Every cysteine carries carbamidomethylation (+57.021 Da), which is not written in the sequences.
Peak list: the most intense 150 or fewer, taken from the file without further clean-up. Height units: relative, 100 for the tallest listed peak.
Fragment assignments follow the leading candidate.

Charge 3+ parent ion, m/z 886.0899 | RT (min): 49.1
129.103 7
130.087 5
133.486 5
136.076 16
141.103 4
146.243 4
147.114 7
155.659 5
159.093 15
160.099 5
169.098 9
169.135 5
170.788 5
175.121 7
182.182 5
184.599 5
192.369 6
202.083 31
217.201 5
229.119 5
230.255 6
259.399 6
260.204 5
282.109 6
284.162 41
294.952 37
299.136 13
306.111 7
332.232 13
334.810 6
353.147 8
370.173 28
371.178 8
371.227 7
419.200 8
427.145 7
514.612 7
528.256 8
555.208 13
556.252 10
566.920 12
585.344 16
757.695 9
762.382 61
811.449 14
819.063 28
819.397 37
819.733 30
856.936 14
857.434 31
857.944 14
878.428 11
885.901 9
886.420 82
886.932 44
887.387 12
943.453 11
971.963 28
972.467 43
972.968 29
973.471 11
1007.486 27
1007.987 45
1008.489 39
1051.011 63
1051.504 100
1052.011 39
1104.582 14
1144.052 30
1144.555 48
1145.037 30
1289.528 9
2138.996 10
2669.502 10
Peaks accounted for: y1 147.114, y3 332.232, y8 811.449, y19^2+ 943.453, y20^2+ 971.963, y21^2+ 1007.486, y22^2+ 1051.011, y23^2+ 1144.052, y25^3+ 819.063, b2 202.083, b3 299.136, b4 370.173, b5 556.252, y1-H2O 129.103, y1-NH3 130.087, b3-NH3 282.109, b4-NH3 353.147, a5 528.256, immonium W 159.093, b4 isotope 371.178, y25^3+ isotope 819.397, y25^3+ 2nd isotope 819.733, y20^2+ isotope 972.467, y20^2+ 2nd isotope 972.968, y20^2+ 3rd isotope 973.471, y21^2+ isotope 1007.987, y21^2+ 2nd isotope 1008.489, y22^2+ isotope 1051.504, y22^2+ 2nd isotope 1052.011, y23^2+ isotope 1144.555
Interpretation: SNPAWSAGGGDWADSSSVLGHLGDGKK, 0.90
Mods: none
Chemical formula: C114H170N34O40
Intensity explained: 55%
From protein: Trinucleotide repeat-containing gene 6C protein (TNRC6C, Q9HCJ0)
Location: 798-824
Measured neutral mass: 2655.248 Da
Residues the ladder does not order: S1-N2, G9-L19, G20-D24, G25-K26

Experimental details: Sample origin: Homo sapiens. Enzymatic digestion was performed using trypsin. The fragmentation method was HCD.